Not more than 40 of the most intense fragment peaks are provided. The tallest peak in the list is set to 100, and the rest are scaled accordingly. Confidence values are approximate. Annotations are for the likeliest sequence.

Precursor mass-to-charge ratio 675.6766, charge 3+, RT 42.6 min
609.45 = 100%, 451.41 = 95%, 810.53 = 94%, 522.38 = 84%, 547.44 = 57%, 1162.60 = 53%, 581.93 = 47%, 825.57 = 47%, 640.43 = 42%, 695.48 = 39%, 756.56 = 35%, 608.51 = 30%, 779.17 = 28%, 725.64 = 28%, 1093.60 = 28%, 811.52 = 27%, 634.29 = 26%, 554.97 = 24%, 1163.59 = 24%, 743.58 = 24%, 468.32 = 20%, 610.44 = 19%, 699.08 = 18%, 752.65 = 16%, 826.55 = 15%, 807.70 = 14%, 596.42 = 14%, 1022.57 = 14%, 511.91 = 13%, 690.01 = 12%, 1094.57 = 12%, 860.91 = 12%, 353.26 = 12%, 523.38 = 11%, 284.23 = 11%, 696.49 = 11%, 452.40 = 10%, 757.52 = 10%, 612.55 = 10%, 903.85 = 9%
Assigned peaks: y1 451.41; y1 isotope 452.40; b1 468.32; y2 522.38; y2 isotope 523.38; b2 596.42; y8++ 608.51; y3 609.45; y3 isotope 610.44; b3 695.48; b3 isotope 696.49; b10-H2O++ 743.58; b10++ 752.65; y4 756.56; y4 isotope 757.52; b11-H2O++ or y11++ 779.17; b4 810.53; b4 isotope 811.52
Best match: (itraq8)-YQVDP(ox)DAC(cam)FSAK(itraq8)
Confidence: unlikely

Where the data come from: Organism of origin: Rattus rattus. Rat INS-1E insulinoma cells were treated with palmitate or thapsigargin over a time course (0, 4, 16, 24 h) in biological duplicate, each set labelled with iTRAQ 8-plex. The study maps the beta-cell proteome response to lipotoxicity and ER stress. Proteins were digested with trypsin. MS instrument: LTQ Orbitrap Velos | fragmentation: CID. Fragment m/z values are accurate only to about 0.5.